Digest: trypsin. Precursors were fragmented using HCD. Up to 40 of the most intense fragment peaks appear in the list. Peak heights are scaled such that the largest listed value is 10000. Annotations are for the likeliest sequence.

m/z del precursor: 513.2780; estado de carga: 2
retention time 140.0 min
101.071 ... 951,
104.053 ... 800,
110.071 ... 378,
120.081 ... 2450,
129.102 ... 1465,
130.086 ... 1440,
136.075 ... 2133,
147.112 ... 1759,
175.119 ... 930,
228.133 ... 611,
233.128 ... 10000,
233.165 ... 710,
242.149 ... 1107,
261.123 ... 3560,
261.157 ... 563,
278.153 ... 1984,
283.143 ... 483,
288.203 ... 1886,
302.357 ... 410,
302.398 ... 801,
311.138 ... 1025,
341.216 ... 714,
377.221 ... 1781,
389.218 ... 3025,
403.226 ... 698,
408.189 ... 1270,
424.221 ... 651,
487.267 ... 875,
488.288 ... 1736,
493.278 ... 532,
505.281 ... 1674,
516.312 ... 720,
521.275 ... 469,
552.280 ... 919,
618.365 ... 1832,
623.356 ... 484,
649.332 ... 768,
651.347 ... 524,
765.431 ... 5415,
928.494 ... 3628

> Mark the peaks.
147.112,y1
278.153,y2
377.221,y3
505.281,y4
618.365,y5
765.431,y6
928.494,y7
261.123,b2
408.189,b3
521.275,b4
649.332,b5
129.102,y1-H2O
130.086,y1-NH3
487.267,y4-H2O
233.128,a2
493.278,a4
228.133,internal QV
233.165,internal FI-CO
242.149,internal IQ
261.157,internal FI
283.143,internal YF-CO
311.138,internal YF
341.216,internal IQV
389.218,internal FIQ
424.221,internal YFI
488.288,internal FIQV
552.280,internal YFIQ
101.071,Q immonium
104.053,M immonium
120.081,F immonium
136.075,Y immonium

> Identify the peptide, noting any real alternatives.
PYFIQVMK
Match probability: 99%

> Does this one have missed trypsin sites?
There are none.

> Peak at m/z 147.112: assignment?
That's y1 at m/z 147.112, in other words the last residue (K), charge 1+.